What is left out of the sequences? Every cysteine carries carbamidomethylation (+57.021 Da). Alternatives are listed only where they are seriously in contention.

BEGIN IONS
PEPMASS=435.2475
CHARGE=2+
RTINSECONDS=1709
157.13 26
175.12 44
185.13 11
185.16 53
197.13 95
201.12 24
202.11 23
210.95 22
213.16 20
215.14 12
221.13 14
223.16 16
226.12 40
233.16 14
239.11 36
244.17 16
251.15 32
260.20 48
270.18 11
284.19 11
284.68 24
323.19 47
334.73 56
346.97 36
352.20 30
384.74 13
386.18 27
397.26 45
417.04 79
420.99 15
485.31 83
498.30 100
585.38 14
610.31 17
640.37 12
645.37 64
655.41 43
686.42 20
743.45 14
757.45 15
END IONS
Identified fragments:
197.13: a2
260.20: y2
323.19: y5^2
352.20: internal-THL
386.18: internal-FTH
397.26: y3
498.30: y4
645.37: y5
Best candidate: [Gln->pyro-Glu]-QLFTHLK
Chance of being right: 99%
Other candidates: none in contention
Error: -0.3 ppm
Intensity explained: 35%
Cleavages seen: 4 of 6
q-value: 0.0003
Order taken from the database: Q1-L2, L6-K7

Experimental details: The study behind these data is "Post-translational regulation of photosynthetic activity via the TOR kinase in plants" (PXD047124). The sample was taken from Nicotiana benthamiana. The sample: material: leaf; treatment: biotin labelling; time: 30 min; extract: streptavidin enrichment of biotinylated proteins. enzyme=trypsin. Mass spectrometer: Q Exactive. Fragmentation method: HCD.